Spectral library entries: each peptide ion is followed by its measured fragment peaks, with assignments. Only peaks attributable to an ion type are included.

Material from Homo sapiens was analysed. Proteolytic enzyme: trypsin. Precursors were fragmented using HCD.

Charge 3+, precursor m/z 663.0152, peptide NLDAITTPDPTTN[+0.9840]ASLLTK
1258.657	35 y12,
1240.644	24 y12-H2O,
1046.574	91 y10,
1028.566	26 y10-H2O,
949.518	36 y9,
848.471	86 y8,
747.425	59 y7,
711.368	17 b7-H2O,
680.357	15 y13^2+,
632.408	33 y6,
629.829	33 y12^2+,
620.824	36 y12-H2O^2+,
561.371	16 y5,
527.285	25 b5,
523.791	100 y10^2+,
414.197	64 b4,
361.244	17 y3,
343.162	39 b3,
300.157	19 LDA internal,
272.160	17 ASL internal,
248.161	22 y2,
228.134	69 b2,
200.139	84 a2
Assignment confidence: 99%

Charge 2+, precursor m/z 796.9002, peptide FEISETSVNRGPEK
1446.689	4 b13,
1316.685	20 y12,
1203.593	51 y11,
1185.587	3 y11-H2O,
1116.563	22 y10,
987.520	32 y9,
970.498	3 y9-NH3,
886.471	24 y8,
799.444	10 y7,
723.362	12 y13^2+,
700.375	11 y6,
658.844	50 y12^2+,
649.842	3 y12-H2O^2+,
602.303	22 y11^2+,
593.301	3 y11-H2O^2+,
586.333	3 y5,
558.788	7 y10^2+,
477.235	3 b4,
430.230	8 y4,
390.203	9 b3,
277.119	100 b2,
249.124	52 a2,
201.124	7 IS internal,
147.113	17 y1,
130.087	3 y1-NH3,
129.103	17 y1-H2O,
120.081	33 immonium F,
102.056	4 immonium E
Assignment confidence: 99%

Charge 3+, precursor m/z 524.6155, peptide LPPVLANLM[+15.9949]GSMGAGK
1165.575	7 y12,
1052.487	9 y11,
818.515	14 b8,
754.323	40 y8,
705.428	53 b7,
681.346	15 y14^2+,
677.435	8 a7,
649.852	8 y14-CH4SO^2+ iso1,
649.352	7 y14-CH4SO^2+,
607.287	100 y7,
591.386	16 b6,
550.264	11 y6,
520.350	13 b5,
478.302	9 PPVLA internal,
463.233	14 y5,
434.205	13 y9^2+,
407.264	17 b4,
377.664	13 y8^2+,
345.666	11 y8-CH4SO^2+,
332.192	20 y4,
310.213	10 PVL internal,
294.181	13 PPV internal,
211.144	34 b2,
204.134	19 y2,
183.149	44 a2,
147.113	21 y1,
130.086	9 y1-NH3,
129.102	16 y1-H2O
Assignment confidence: 99%